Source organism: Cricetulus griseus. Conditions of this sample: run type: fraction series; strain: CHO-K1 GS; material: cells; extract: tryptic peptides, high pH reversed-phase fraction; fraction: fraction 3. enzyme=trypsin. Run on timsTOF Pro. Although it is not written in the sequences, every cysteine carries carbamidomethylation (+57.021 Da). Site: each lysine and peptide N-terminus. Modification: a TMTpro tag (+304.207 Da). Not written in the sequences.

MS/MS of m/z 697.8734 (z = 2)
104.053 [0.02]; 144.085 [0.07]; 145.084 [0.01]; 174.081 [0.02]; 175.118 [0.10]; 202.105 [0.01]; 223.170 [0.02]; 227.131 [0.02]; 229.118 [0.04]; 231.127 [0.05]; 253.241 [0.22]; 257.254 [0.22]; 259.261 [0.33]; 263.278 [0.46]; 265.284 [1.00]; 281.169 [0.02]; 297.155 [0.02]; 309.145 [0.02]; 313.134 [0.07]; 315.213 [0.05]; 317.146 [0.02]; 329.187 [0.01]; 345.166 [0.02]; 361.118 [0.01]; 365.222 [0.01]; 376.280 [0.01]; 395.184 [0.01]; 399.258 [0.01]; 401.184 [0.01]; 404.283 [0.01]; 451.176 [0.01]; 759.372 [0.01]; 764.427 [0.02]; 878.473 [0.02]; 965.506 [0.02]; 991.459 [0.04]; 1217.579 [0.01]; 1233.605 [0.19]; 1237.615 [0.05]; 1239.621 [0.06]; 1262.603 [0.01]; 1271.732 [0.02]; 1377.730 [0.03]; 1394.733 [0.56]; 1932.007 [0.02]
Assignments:
1394.733 → prec
175.118 → y1
991.459 → y8
764.427 → b4
878.473 → b5
104.053 → imm M
759.372 → y6
404.283 → b1
Candidate peptides:
- VTMQNLNDR | 90%
Modifications: only the fixed ones | Elemental formula: C51[13C]7H100N16[15N]2O19S | Share of listed intensity explained: 19% | Bonds covered: 5 of 8 | Order not shown by the fragments: T2-M3, L6-D8